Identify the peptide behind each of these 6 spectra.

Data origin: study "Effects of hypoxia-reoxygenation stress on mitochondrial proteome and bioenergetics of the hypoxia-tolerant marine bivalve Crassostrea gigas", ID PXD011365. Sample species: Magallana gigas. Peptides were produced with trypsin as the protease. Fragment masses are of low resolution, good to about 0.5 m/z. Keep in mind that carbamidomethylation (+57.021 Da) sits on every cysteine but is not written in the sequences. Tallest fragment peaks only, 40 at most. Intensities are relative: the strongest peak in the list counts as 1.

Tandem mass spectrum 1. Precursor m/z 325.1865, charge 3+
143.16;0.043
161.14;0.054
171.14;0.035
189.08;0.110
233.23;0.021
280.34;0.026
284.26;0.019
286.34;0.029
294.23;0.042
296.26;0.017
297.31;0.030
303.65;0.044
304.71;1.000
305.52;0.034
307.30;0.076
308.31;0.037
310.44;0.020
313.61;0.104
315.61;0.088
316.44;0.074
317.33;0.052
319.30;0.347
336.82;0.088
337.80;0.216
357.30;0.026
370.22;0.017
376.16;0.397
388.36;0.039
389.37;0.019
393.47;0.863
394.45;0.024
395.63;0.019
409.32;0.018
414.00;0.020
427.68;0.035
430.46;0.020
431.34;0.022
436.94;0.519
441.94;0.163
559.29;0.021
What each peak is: 161.14 a2, 171.14 b2-H2O, 189.08 b2, 280.34 y4²⁺, 294.23 y2, 319.30 prec-H2O³⁺, 336.82 y5²⁺, 393.47 y6²⁺, 431.34 y3, 436.94 y7²⁺, 559.29 y4
Peptide call: TSLLQHFK 99%

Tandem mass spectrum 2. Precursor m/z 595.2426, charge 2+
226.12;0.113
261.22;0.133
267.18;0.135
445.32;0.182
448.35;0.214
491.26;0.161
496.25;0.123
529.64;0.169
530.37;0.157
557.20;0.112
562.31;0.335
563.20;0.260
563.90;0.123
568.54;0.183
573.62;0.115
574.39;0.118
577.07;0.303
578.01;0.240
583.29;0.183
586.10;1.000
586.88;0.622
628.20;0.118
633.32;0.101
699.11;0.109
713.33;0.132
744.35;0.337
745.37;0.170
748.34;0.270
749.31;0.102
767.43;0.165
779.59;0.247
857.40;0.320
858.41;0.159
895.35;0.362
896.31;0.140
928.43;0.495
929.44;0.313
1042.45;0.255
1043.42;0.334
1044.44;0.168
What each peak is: 267.18 a2, 448.35 y8²⁺, 491.26 y4, 529.64 y9²⁺, 557.20 b4, 562.31 y5, 586.10 prec-H2O²⁺, 628.20 b5, 633.32 y6, 699.11 b6, 748.34 y7, 749.31 y7 M+1, 895.35 y8, 896.31 y8 M+1
Peptide call: MYM[Oxidation]DAANAMR 99%

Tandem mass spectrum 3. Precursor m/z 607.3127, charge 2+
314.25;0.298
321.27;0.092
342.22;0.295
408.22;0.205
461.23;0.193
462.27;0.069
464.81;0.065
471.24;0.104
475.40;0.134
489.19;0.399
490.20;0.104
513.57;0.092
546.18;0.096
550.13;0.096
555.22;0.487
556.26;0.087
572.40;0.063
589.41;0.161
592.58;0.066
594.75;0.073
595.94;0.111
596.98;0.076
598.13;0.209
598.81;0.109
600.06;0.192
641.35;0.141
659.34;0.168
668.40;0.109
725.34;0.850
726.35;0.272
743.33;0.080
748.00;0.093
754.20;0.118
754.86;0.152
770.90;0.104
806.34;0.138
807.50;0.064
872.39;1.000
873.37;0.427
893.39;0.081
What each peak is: 321.27 y3, 342.22 b5, 408.22 y4, 461.23 a6, 471.24 b6-H2O, 489.19 b6, 490.20 b6 M+1, 546.18 b7, 555.22 y5, 556.26 y5 M+1, 598.13 prec-H2O²⁺, 641.35 b8-H2O, 659.34 b8, 668.40 y6, 725.34 y7, 726.35 y7 M+1, 806.34 b9, 807.50 b9 M+1, 872.39 y8, 873.37 y8 M+1, 893.39 b10
Peptide call: GGGGLFGIFSSSK 99%
Organism: Magallana gigas

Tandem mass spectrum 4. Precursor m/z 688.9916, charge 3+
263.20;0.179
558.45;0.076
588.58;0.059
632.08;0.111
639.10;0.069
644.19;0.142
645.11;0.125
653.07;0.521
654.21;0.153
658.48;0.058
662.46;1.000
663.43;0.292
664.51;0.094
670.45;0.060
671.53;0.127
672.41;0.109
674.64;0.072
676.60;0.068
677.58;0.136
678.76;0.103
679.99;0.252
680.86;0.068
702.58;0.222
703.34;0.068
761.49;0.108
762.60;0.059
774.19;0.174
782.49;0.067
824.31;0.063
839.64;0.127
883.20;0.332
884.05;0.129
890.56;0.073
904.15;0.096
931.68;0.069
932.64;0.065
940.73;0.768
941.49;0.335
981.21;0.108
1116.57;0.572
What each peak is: 558.45 y9²⁺, 588.58 b10²⁺, 632.08 y10²⁺, 653.07 b11²⁺, 662.46 y5, 663.43 y5 M+1, 702.58 b12²⁺, 761.49 y6, 762.60 y6 M+1, 774.19 y12²⁺, 839.64 y13²⁺, 883.20 y14²⁺, 890.56 y7, 931.68 y15-H2O²⁺, 940.73 y15²⁺
Peptide call: NADSMFHFPQEVPNYLR 99%

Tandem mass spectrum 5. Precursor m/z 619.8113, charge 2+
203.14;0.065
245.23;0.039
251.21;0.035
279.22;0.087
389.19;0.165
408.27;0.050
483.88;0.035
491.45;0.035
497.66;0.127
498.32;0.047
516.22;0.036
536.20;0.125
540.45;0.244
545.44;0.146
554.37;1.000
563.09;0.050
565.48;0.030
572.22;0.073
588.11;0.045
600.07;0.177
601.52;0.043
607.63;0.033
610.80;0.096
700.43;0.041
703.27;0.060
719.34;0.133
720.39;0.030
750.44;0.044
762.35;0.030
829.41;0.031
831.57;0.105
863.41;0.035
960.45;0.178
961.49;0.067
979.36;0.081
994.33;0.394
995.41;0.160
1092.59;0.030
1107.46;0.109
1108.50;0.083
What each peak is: 245.23 y2, 251.21 a2, 279.22 b2, 408.27 b3, 497.66 b8²⁺, 536.20 b4, 554.37 b9²⁺, 588.11 y5-H2O, 610.80 prec-H2O²⁺, 703.27 y6, 762.35 b6, 831.57 y7, 863.41 b7, 960.45 y8, 961.49 y8 M+1, 994.33 b8, 995.41 b8 M+1, 1107.46 b9, 1108.50 b9 M+1
Peptide call: FMEKPETMLL 99%

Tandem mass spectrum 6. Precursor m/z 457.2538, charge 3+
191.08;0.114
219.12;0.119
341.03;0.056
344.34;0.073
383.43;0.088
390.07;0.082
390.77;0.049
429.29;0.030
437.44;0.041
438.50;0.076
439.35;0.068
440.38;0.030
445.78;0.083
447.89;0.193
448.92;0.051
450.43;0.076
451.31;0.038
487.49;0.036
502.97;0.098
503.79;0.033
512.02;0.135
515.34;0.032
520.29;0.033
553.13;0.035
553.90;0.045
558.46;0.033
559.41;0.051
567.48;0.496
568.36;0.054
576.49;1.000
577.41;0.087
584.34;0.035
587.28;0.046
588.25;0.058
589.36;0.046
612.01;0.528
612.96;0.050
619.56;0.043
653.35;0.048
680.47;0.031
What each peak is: 191.08 a2, 219.12 b2, 383.43 y7²⁺, 447.89 y8²⁺, 502.97 y9-H2O²⁺, 512.02 y9²⁺, 515.34 y5, 520.29 b9²⁺, 567.48 y10-H2O²⁺, 576.49 y10²⁺, 587.28 b5-H2O, 588.25 b5-NH3, 612.01 y11²⁺
Peptide call: FAEQEIHLAAIK 99%